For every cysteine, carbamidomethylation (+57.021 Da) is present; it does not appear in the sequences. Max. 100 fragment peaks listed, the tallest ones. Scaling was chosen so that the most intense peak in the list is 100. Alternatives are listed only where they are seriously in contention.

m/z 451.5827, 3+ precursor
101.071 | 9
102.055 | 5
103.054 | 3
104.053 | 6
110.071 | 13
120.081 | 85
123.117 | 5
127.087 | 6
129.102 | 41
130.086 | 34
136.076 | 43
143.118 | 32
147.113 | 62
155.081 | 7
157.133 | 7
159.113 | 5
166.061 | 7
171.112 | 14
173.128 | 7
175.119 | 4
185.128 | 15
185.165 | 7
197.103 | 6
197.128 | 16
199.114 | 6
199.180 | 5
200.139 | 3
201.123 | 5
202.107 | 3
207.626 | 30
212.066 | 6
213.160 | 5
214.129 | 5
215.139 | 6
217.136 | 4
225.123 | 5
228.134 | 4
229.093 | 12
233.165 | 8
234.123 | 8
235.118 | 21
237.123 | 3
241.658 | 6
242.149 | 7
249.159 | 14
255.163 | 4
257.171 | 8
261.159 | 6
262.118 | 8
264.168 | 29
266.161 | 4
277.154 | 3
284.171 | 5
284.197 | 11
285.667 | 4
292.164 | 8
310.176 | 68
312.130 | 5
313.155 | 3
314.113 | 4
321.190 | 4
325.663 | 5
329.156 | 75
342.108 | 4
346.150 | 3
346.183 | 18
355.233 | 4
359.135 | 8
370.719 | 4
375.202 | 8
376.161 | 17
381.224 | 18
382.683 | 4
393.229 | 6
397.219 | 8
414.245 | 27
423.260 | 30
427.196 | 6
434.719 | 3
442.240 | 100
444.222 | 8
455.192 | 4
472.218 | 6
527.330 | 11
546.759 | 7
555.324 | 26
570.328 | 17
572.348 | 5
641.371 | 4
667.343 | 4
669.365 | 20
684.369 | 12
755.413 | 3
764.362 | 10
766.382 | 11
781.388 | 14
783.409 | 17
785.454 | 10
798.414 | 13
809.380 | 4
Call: GRDILNNFLYK, 0.99
PTMs: none; Molecular formula: C62H97N17O17; Calculated monoisotopic mass: 1351.7248 Da; Intensity explained: 62%; Cleavages seen: 9 of 10; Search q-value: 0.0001; Measured neutral mass: 1351.726 Da
Annotated peaks:
mz,ion
120.081,Imm-F
129.102,y1-H2O
130.086,y1-NH3
136.076,Imm-Y
147.113,y1
197.103,b2-NH3
200.139,internal LN-CO
214.129,b2
228.134,internal LN
229.093,internal NN
233.165,internal FL-CO
234.123,internal NF-CO
261.159,internal FL
262.118,internal NF
277.154,y4-NH3(2+)
285.667,y4(2+)
292.164,y2-H2O
310.176,y2
312.130,b3-NH3
329.156,b3
375.202,internal NFL
376.161,internal NNF
414.245,a4
423.260,y3
442.240,b4
527.330,a5
555.324,b5
570.328,y4
641.371,a6
667.343,y5-NH3
669.365,b6
684.369,y5
755.413,a7
766.382,b7-NH3
781.388,y6-NH3
783.409,b7
798.414,y6

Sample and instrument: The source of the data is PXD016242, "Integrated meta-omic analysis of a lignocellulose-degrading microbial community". Proteins were digested with trypsin. The peptide ions were fragmented by HCD; the mass spectrometer was Q Exactive.